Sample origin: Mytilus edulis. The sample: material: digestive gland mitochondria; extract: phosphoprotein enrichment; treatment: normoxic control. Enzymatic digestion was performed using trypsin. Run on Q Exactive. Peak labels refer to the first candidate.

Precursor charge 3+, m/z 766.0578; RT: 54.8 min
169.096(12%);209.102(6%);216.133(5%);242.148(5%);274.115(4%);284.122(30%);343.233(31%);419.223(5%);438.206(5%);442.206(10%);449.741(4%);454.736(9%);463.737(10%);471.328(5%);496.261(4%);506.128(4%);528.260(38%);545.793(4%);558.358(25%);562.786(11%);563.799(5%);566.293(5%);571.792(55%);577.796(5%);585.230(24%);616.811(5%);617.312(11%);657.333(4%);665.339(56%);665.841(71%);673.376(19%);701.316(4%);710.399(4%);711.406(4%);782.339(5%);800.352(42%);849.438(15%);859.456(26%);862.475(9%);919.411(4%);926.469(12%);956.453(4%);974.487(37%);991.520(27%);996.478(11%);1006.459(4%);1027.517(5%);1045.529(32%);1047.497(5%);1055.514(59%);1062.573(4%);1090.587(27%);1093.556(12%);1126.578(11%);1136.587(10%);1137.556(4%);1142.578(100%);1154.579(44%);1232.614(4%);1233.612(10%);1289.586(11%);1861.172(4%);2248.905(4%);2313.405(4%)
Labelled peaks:
m/z 343.23: y(3)+
m/z 471.33: y(4)+
m/z 558.36: y(5)+
m/z 673.38: y(6)+
m/z 859.46: y(7)+
m/z 974.49: y(8)+
m/z 1045.53: y(9)+
m/z 1142.58: y(10)+
m/z 571.79: y(10)++
m/z 710.40: b(6)+
m/z 926.47: b(8)+
m/z 463.74: b(8)++
m/z 1055.51: b(9)+
m/z 528.26: b(9)++
m/z 1154.58: b(10)+
m/z 577.80: b(10)++
m/z 1027.52: y(9)-H2O+
m/z 562.79: y(10)-H2O++
m/z 862.48: b(8)-CH4SO+
m/z 454.74: b(8)-H2O++
m/z 991.52: b(9)-CH4SO+
m/z 1090.59: b(10)-CH4SO+
m/z 1136.59: b(10)-H2O+
m/z 1137.56: b(10)-NH3+
m/z 1233.61: b(11)-H2O+
m/z 617.31: b(11)-H2O++
m/z 169.10: internal PA
m/z 209.10: internal AH
m/z 216.13: internal SK
m/z 284.12: internal PAD
m/z 585.23: internal PADWD
Interpretation: LKAHLM[+15.9949]SEEVPADWDSKPVK - 99%
Modifications: oxidation on M6; Chemical formula: C102H162N26O32S; Precursor error: -2.3 ppm; Explained intensity: 67%; Bonds covered: 11 of 19; Protein's organism: Mytilus edulis; Order taken from the database: L1-M6, S7-E8, P18-K20